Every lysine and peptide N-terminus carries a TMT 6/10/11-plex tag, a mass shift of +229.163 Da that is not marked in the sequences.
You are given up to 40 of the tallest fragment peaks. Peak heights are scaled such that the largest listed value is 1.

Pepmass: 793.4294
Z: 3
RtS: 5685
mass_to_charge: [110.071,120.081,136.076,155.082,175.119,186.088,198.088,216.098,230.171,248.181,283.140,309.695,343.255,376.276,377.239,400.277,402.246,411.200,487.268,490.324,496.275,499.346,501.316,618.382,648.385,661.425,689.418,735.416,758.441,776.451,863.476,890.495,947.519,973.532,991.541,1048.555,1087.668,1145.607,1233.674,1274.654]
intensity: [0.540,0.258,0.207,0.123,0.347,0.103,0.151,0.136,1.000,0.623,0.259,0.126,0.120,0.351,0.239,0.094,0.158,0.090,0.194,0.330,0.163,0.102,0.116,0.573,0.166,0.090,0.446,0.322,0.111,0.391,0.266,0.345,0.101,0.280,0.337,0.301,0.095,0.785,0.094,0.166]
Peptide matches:
  FLQASNTIEPGQQSFVQVR	near certain, 99%
Calculated mass: 2377.2593 Da
Matched intensity: 78%
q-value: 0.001
Protein match: Endoglin (ENG, P17813)
Protein positions: 460-478
Observed mass: 2377.266 Da
Peptide ends: one end was not made by the enzyme
Residues the ladder does not order: Q17-V18
Explained peaks:
175.119	y1
402.246	y3
501.316	y4
648.385	y5
735.416	y6
863.476	y7
496.275	y8^2
1048.555	y9
1145.607	y10
1274.654	y11
377.239	b1
490.324	b2
618.382	b3
689.418	b4
776.451	b5
890.495	b6
991.541	b7
1233.674	b9
487.268	y8-H2O^2
758.441	b5-H2O
973.532	b7-H2O
661.425	a4
155.082	int. PG
186.088	int. GQ
198.088	int. NT-H2O
216.098	int. NT
283.140	int. PGQ
411.200	int. PGQQ
120.081	F immonium
230.171	whole tag

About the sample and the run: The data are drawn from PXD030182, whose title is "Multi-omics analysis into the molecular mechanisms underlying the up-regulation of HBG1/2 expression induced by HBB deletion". Biological source: Homo sapiens. FASP trypsin digestion, 6-plex TMT labelling, HPLC peptide fractionation, TiO2 phosphopeptide enrichment; nano-LC (EASY-nLC 1000) C18 gradient with formic acid/acetonitrile, Orbitrap Exploris 480, DDA top-15 HCD. The sample: strain: HUDEP2; material: cells; mixed conditions: wild type and HBB knockout. The peptides come from proteins digested with trypsin. Fragmentation | HCD.